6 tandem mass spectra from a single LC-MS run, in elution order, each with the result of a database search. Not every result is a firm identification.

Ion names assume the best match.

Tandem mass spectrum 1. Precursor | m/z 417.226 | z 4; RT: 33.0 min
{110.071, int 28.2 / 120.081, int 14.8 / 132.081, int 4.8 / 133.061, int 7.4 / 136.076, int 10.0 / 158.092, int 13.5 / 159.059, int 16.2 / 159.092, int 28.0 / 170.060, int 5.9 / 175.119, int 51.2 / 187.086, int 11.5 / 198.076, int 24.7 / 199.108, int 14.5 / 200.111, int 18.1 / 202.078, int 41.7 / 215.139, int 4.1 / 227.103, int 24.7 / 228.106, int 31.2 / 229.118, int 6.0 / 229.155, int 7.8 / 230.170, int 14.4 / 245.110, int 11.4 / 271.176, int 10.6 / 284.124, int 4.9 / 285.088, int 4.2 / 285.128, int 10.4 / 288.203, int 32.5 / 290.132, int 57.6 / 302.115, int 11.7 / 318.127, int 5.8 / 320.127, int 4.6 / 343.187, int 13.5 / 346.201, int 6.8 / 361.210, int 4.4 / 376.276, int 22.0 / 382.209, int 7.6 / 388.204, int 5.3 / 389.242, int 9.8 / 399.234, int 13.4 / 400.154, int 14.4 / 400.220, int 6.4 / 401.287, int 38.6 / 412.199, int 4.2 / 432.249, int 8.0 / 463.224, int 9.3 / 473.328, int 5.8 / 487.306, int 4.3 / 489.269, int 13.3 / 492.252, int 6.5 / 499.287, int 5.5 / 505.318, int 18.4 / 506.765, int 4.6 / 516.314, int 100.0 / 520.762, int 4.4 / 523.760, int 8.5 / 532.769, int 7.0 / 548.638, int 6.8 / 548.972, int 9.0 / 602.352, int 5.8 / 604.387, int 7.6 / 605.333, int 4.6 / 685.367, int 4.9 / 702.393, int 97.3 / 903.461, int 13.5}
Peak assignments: 376.276 y1 +K(tmt) | 505.318 y2 +E | 604.387 y3 +V | 532.769 y6(2+) +WD(na)H | 361.210 b1 +(tmt)-M | 432.249 b2 +A | 489.269 b3 +G | 602.352 b4 +I | 487.306 y2-H2O | 523.760 y6-H2O(2+) | 110.071 imm H | 159.092 imm W | 230.170 tag ion
Assignment: (tmt)-MAGIWDHVEK(tmt) + a sodium ion in place of a proton (+21.982 Da) (site open)
Match confidence: moderate
Observed mass: 1664.875 Da

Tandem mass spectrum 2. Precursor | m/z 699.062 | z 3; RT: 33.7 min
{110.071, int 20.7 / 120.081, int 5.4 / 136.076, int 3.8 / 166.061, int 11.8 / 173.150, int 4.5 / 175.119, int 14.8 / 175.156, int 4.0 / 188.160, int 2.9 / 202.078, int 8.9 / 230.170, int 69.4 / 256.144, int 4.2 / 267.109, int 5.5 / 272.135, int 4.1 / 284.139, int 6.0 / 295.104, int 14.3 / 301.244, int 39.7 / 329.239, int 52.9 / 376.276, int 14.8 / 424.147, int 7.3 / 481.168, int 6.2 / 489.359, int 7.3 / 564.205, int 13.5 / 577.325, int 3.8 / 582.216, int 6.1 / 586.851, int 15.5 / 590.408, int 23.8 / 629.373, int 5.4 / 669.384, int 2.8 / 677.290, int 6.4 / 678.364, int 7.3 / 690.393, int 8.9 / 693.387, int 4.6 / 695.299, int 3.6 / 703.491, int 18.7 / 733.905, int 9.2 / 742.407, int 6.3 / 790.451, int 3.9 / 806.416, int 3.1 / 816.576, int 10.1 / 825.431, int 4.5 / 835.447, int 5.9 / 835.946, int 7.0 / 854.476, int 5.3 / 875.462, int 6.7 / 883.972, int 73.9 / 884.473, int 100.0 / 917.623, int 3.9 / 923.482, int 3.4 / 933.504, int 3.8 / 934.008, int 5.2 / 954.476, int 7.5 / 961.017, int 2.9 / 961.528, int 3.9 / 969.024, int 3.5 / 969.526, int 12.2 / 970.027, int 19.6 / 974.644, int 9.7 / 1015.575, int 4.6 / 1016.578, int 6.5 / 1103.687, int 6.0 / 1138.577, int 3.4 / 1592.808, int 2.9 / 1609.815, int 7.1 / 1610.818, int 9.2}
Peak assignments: 175.119 y1 +R | 629.373 y5 | 586.851 y8(2+) +K(tmt)GE | 742.407 y11(2+) +VD(-h2o)D | 835.447 y12(2+) +W | 883.972 y13(2+) +P | 329.239 b1 +(tmt)-V | 923.482 b6 | 669.384 b8(2+) +K(tmt)G | 733.905 b9(2+) +E | 790.451 b10(2+) +I | 854.476 b11(2+) +Q | 272.135 y2-NH3 | 875.462 y13-NH3(2+) | 301.244 a1 | 693.387 precursor-NH3(3+) | 230.170 tag ion | 835.946 y12(2+)+i | 884.473 y13(2+)+i
Assignment: (tmt)-VPWVD(-h2o)DK(tmt)GEIQVNR
Match confidence: weak
Also possible: (tmt)-VPWVDD(-h2o)K(tmt)GEIQVNR (weak)
The site of the modification is ambiguous.
Observed mass: 2094.164 Da

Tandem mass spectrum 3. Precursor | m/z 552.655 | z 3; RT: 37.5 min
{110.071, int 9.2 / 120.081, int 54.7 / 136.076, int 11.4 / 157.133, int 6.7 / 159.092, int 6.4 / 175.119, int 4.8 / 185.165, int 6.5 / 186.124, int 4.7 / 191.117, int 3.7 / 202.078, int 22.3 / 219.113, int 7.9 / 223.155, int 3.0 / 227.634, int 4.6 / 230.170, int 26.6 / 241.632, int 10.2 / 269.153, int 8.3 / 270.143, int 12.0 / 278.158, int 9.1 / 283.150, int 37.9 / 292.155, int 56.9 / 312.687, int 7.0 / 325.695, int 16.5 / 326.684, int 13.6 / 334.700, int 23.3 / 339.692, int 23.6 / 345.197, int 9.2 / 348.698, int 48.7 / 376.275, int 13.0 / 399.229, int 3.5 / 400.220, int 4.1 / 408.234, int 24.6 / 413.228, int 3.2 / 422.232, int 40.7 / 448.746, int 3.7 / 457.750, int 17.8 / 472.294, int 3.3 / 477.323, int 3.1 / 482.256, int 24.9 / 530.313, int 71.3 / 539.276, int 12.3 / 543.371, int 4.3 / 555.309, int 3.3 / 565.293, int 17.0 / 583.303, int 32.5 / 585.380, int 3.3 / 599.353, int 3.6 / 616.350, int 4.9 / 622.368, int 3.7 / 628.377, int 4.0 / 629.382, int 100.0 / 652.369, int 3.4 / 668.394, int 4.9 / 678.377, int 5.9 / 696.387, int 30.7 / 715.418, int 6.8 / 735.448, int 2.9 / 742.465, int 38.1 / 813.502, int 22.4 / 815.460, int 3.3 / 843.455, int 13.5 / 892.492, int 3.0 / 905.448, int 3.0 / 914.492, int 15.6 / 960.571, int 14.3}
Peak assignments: 376.275 y1 +K(tmt) | 530.313 y3 +D(-h2o)G | 629.382 y4 +V | 742.465 y5 +L | 813.502 y6 +A | 960.571 y7 +F | 345.197 b1 +(tmt)-D | 482.256 b2 +H | 241.632 b2(2+) | 583.303 b3 +T | 292.155 b3(2+) | 696.387 b4 +L | 348.698 b4(2+) | 843.455 b5 +F | 422.232 b5(2+) | 914.492 b6 +A | 457.750 b6(2+) | 565.293 b3-H2O | 283.150 b3-H2O(2+) | 678.377 b4-H2O | 339.692 b4-H2O(2+) | 413.228 b5-H2O(2+) | 448.746 b6-H2O(2+) | 555.309 a3 | 668.394 a4 | 815.460 a5 | 191.117 internal FA-CO | 219.113 internal FA | 110.071 imm H | 120.081 imm F | 230.170 tag ion
Assignment: (tmt)-DHTLFALVD(-h2o)GK(tmt)
Match confidence: strong
Elemental formula: C71[13C]8H124N16[15N]2O20; Backbone bonds with an ion: 9 of 10; Observed mass: 1654.943 Da

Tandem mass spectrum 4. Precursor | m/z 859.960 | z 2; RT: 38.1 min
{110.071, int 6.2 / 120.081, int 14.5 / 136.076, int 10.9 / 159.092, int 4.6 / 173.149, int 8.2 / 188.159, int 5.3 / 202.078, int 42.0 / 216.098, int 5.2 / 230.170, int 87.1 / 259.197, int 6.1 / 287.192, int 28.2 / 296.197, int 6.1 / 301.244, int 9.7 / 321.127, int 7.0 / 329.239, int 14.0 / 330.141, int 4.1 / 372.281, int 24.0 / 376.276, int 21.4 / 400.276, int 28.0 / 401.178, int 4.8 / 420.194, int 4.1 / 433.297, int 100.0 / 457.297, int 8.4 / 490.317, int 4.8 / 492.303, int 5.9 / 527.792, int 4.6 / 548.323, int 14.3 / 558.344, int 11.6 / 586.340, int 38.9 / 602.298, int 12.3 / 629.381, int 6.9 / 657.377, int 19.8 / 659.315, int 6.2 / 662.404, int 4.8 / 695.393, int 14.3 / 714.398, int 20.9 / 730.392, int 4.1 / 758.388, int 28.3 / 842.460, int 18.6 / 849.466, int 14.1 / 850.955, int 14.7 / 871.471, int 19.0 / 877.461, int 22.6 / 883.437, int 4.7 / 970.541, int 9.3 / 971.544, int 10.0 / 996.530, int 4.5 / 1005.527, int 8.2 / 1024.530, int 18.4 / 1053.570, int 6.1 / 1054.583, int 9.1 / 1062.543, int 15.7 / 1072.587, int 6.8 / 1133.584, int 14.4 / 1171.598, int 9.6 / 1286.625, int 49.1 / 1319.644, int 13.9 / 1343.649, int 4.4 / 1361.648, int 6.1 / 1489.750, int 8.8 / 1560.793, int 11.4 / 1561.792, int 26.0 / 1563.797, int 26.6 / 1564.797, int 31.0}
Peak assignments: 376.276 y1 +K(tmt) | 433.297 y2 +G | 548.323 y3 +D | 695.393 y4 +F | 842.460 y5 +F | 1005.527 y6 +Y | 1062.543 y7 +G | 1133.584 y8 +A | 1319.644 y10 +GE | 287.192 b1 +(tmt)-G | 400.276 b2 +L | 457.297 b3 +G | 586.340 b4 +E | 657.377 b5 +A | 714.398 b6 +G | 877.461 b7 +Y | 1024.530 b8 +F | 1171.598 b9 +F | 1286.625 b10 +D | 1343.649 b11 +G | 259.197 a1 | 372.281 a2 | 558.344 a4 | 629.381 a5 | 849.466 a7 | 996.530 a8 | 850.955 precursor-H2O(2+) | 120.081 imm F | 136.076 imm Y | 230.170 tag ion
Assignment: (tmt)-GLGEAGYFFDGK(tmt)
Match confidence: very strong
Elemental formula: C75[13C]8H121N15[15N]2O22; Backbone bonds with an ion: 11 of 11; Observed mass: 1717.905 Da; Peptide ends: one end was not made by the enzyme

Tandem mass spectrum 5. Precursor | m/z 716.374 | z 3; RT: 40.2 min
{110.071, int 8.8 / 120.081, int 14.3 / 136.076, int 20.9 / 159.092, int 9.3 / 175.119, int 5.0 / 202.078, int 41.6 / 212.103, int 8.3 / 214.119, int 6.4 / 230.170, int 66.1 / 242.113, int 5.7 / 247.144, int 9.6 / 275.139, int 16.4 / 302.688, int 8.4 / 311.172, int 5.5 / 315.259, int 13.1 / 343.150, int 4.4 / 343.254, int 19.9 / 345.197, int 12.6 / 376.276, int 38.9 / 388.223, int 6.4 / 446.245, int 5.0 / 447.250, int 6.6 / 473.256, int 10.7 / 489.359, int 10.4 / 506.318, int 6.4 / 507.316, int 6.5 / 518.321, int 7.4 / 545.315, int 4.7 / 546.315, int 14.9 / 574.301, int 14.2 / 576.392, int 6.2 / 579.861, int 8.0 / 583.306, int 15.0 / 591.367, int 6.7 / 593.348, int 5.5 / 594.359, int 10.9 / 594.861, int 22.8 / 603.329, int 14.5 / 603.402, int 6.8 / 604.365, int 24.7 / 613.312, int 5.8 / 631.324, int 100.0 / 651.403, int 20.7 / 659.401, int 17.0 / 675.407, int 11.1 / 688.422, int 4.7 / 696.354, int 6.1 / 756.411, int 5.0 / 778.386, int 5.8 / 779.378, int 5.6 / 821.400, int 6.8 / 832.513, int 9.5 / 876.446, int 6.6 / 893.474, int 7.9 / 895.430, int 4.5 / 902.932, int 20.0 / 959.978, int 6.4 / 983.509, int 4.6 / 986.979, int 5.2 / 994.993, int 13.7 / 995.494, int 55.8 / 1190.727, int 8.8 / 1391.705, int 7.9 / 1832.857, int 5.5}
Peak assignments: 376.276 y1 +K(tmt) | 591.367 y3 +QS | 583.306 y7(2+) | 1391.705 y9 +PE | 696.354 y9(2+) | 821.400 y11(2+) +SY | 902.932 y12(2+) +Y | 343.254 b1 +(tmt)-I | 506.318 b2 +Y | 593.348 b3 +S | 756.411 b4 +Y | 574.301 y7-H2O(2+) | 315.259 a1 | 120.081 imm F | 136.076 imm Y | 230.170 tag ion
Assignment: (tmt)-IYSYPEFLYEQSK(tmt) + a sodium ion in place of a proton (+21.982 Da) (site open)
Match confidence: strong
Observed mass: 2146.100 Da

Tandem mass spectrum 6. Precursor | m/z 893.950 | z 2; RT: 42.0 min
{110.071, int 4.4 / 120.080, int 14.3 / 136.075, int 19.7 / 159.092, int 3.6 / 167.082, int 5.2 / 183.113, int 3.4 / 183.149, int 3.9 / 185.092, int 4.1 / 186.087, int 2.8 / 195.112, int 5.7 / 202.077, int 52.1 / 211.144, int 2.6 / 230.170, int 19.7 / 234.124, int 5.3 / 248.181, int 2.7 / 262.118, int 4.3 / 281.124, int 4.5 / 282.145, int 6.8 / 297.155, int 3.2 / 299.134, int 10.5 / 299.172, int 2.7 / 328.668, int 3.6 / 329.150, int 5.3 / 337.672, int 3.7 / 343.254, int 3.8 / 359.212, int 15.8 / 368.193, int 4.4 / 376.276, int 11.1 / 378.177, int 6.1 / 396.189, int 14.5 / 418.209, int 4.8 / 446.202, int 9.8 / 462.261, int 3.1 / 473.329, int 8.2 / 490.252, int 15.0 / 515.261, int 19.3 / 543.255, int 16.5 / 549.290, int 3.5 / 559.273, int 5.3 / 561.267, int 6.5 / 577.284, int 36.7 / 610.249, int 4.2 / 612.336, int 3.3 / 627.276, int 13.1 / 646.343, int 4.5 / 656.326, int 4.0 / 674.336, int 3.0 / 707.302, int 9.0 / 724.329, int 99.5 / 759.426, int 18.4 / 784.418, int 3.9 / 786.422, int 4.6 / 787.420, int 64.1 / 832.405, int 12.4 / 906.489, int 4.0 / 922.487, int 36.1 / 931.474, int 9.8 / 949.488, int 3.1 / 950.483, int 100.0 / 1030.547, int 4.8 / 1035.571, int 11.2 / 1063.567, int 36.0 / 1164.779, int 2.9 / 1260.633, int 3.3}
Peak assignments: 329.150 y2 +FY | 627.276 y5 +PSN | 724.329 y6 +P | 359.212 b1 +(tmt)-E | 490.252 b2 +M | 577.284 b3 +S | 674.336 b4 +P | 787.420 b5 +I | 950.483 b6 +Y | 1063.567 b7 +I | 610.249 y5-NH3 | 707.302 y6-NH3 | 559.273 b3-H2O | 656.326 b4-H2O | 462.261 a2 | 549.290 a3 | 646.343 a4 | 759.426 a5 | 922.487 a6 | 1035.571 a7 | 167.082 internal SP-H2O | 183.149 internal PI-CO | 185.092 internal SP | 195.112 internal PP | 211.144 internal PI | 234.124 internal NF-CO | 262.118 internal NF | 281.124 internal PSN-H2O | 282.145 internal PPS | 299.134 internal PSN | 396.189 internal PPSN | 446.202 internal PSNF | 543.255 internal PPSNF | 120.080 imm F | 136.075 imm Y | 230.170 tag ion
Assignment: (tmt)-EMSPIYIPPSNFY
Match confidence: very strong
Elemental formula: C82[13C]4H124N15[15N]O23S; Backbone bonds with an ion: 9 of 12; Observed mass: 1785.885 Da; Peptide ends: one end was not made by the enzyme

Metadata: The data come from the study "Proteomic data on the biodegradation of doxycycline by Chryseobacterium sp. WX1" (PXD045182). Derived from Chryseobacterium sp. P567. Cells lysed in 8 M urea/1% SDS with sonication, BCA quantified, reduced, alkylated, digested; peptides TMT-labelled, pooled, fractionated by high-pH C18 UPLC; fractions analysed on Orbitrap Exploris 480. Experimental condition: strain: WX1; material: cells; time: 24 h; medium: doxycycline degradation medium. Digestion enzyme: trypsin. Tandem mass spectra were obtained on Orbitrap Exploris 480 by means of HCD fragmentation.